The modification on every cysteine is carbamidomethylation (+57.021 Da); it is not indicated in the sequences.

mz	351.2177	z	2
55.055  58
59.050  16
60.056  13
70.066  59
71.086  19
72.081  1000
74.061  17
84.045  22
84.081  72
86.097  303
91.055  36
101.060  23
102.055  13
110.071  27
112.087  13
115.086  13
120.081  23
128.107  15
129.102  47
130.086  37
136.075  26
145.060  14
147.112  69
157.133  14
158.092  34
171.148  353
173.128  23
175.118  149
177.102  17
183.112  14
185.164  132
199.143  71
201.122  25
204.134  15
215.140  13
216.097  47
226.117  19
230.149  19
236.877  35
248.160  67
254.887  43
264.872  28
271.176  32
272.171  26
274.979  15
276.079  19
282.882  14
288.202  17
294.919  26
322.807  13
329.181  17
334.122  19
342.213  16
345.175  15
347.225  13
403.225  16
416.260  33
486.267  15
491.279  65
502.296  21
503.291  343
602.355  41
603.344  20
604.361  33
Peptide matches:
- VVSGALR (prob. 0.99)
Chemical formula: C30H56N10O9
Share of listed intensity explained: 64%
Bond coverage: 5 of 6
Source protein: Uncharacterized protein (NITMOv2_1154, A0A0K2G9G9)
Residues: 320-326
Neutral mass: 700.421 Da
Residues whose order the peaks leave open: G4-A5
Interpreted peaks: 72.08 [imm V] | 171.15 [a2] | 503.29 [y5] | 86.10 [imm L/I] | 175.12 [y1] | 199.14 [b2] | 216.10 [int(SGA)] | 602.36 [y6] | 158.09 [y1-NH3] | 416.26 [y4] | 271.18 [y2-NH3] | 329.18 [int(SGAL)] | 288.20 [y2] | 342.21 [prec-H2O^2+] | 486.27 [y5-NH3] | 145.06 [int(SG)] | 112.09 [imm R-NH3]

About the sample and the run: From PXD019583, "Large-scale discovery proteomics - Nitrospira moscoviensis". This one is from Nitrospira moscoviensis. Sample conditions: run type: fraction series; strain: M-1; genome: NZ_CP011801.1; material: cells; medium: NOB mineral salts medium with nitrite; setting: membrane bioreactor, steady state; extract: soluble protein fraction, high pH reversed-phase fractionated; fraction: high pH fraction 8. The digest was prepared with trypsin. Instrument used: Q Exactive.